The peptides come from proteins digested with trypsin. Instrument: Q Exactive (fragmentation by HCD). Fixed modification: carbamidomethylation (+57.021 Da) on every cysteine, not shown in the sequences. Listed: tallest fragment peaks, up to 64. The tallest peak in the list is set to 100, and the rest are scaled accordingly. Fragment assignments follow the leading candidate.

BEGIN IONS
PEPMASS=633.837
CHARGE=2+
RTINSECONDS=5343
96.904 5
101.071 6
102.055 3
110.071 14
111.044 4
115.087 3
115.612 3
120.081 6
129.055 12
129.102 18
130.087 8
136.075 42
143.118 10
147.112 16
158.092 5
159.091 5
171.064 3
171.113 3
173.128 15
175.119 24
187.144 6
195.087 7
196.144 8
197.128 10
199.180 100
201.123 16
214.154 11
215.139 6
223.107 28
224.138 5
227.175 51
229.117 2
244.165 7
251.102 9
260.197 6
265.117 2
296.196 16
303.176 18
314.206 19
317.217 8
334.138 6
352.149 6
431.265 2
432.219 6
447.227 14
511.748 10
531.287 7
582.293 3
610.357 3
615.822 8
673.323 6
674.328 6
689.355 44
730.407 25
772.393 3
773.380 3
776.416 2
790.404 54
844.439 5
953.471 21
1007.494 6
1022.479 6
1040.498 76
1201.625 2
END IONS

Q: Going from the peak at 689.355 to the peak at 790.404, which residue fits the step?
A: The distance between the peaks is 101.049, which fits the residue mass of threonine (T), 101.048.

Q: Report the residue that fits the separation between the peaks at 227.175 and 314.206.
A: The step is 87.031; serine (S) has residue mass 87.032 and matches it.

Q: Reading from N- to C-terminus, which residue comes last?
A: R, that is, arginine.

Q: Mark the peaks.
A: y(1) at 175.119; y(2) at 303.176; y(3) at 432.219; y(4) at 531.287; y(6) at 689.355; y(7) at 790.404; y(8) at 953.471; y(9) at 1040.498; b(2) at 227.175; b(3) at 314.206; y(1)-NH3 at 158.092; y(7)-H2O at 772.393; y(7)-NH3 at 773.380; y(9)-H2O at 1022.479; y(9)-H2O^2 at 511.748; b(3)-H2O at 296.196; a(2) at 199.180; int LS-CO at 173.128; int LS at 201.123; int SY-CO at 223.107; int VE at 229.117; int SY at 251.102; int YT at 265.117; int SYT-H2O at 334.138; int SYT at 352.149; imm Q at 101.071; imm E at 102.055; imm Y at 136.075

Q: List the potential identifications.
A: LLSYTGTVEQR 99%

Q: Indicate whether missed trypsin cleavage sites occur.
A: Zero.

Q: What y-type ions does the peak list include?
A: y1, y2, y3, y4, y6, y7, y8 and y9.

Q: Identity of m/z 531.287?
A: Identity of m/z 531.287: y(4) - the last 4 residues (VEQR), charge 1+.

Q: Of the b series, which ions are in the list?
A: b2 and b3.